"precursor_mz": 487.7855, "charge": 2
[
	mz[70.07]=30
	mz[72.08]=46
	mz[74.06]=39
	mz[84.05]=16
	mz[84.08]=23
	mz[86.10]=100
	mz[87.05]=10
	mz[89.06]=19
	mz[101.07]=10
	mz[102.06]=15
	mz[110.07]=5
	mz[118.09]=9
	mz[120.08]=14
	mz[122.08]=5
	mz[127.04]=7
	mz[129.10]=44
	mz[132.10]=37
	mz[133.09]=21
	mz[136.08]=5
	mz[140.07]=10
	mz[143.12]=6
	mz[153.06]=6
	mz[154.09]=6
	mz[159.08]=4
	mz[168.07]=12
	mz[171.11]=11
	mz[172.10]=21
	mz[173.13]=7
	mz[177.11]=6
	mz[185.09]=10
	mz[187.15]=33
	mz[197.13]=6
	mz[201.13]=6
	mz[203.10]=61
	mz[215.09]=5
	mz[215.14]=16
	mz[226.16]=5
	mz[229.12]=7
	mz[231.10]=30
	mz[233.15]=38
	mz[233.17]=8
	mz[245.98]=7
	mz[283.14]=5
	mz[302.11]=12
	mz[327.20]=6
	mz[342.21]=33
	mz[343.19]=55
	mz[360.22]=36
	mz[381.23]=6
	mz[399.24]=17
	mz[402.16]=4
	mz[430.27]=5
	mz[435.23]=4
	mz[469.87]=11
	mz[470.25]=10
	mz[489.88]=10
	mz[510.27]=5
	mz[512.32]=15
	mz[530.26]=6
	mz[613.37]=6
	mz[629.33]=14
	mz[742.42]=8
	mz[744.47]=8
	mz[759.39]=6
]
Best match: TEGNKVITL (98%)
Modified residues: none | Calculated monoisotopic mass: 973.5444 Da | Matched intensity: 45% | Cleavages seen: 6 of 8 | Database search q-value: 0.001 | Protein match: Intermembrane lipid transfer protein VPS13C (VPS13C, Q709C8) | Protein positions: 2533-2541
What each peak is: 72.08 = immonium V, 74.06 = a1, 84.05 = immonium E-18, 84.08 = immonium K-17, 86.10 = immonium L/I, 102.06 = immonium E, 132.10 = y1, 203.10 = a2, 215.14 = y2-18, 231.10 = b2, 233.15 = y2, 399.24 = internal GNKV, 402.16 = b4, 530.26 = b5, 629.33 = b6, 742.42 = b7, 744.47 = y7

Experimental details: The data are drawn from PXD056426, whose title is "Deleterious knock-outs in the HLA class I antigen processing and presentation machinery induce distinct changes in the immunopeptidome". The material is from Homo sapiens. Experimental condition: strain: HAP1; material: cultured cells; extract: HLA class I immunopeptides (W6/32 immunoprecipitation). The analysis was done without digesting the sample with a protease. The measurements used Q Exactive HF as the mass spectrometer and HCD for fragmentation.